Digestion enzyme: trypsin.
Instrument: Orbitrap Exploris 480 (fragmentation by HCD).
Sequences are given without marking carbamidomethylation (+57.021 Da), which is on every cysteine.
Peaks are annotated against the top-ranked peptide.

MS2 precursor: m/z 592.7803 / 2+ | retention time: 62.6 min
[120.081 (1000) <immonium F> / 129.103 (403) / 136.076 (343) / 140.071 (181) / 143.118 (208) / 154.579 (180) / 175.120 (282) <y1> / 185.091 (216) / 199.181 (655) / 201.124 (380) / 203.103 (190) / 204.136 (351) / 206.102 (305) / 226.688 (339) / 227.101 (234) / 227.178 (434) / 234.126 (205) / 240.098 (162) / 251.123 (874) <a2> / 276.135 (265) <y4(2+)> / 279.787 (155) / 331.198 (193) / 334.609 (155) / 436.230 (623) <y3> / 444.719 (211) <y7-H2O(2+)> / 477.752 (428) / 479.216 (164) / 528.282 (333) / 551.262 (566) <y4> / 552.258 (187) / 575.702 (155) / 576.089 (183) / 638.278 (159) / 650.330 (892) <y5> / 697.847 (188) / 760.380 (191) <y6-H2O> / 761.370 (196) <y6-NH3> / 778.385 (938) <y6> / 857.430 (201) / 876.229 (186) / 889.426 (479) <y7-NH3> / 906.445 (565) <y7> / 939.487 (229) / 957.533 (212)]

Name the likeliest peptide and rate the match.
MFQQVDFNR (99%)